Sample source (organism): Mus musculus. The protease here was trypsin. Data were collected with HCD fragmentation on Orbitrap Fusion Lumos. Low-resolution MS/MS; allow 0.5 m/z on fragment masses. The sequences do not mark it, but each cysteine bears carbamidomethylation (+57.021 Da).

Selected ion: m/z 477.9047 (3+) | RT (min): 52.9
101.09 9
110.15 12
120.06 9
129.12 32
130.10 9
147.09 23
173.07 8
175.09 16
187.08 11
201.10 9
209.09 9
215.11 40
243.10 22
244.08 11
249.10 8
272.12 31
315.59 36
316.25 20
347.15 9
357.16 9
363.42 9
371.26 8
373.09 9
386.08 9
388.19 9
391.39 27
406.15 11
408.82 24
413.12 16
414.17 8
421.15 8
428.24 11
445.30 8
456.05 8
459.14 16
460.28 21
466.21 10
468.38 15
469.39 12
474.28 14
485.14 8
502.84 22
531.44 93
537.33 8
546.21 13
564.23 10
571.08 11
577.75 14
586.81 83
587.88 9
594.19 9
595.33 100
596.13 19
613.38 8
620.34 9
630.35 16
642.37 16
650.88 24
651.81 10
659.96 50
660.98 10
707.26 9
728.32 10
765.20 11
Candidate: LEQGGMADGLRER, 0.99
PTMs: none; Chemical formula: C57H98N20O21S; Calculated mass: 1430.6936 Da; Intensity explained: 43%; Bonds covered: 10 of 12; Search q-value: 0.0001; Protein's organism: Mus musculus; Order taken from the database: G9-L10, R11-E12
Assigned peaks:
ion	m/z
y1	175.09
y3	460.28
y5	630.35
y5 2+	315.59
y6 2+	373.09
y6 3+	249.10
y7 2+	408.82
y8 2+	474.28
y9 2+	502.84
y10 2+	531.44
y11 2+	595.33
y12 2+	659.96
b2	243.10
b3	371.26
b4	428.24
b5	485.14
a2	215.11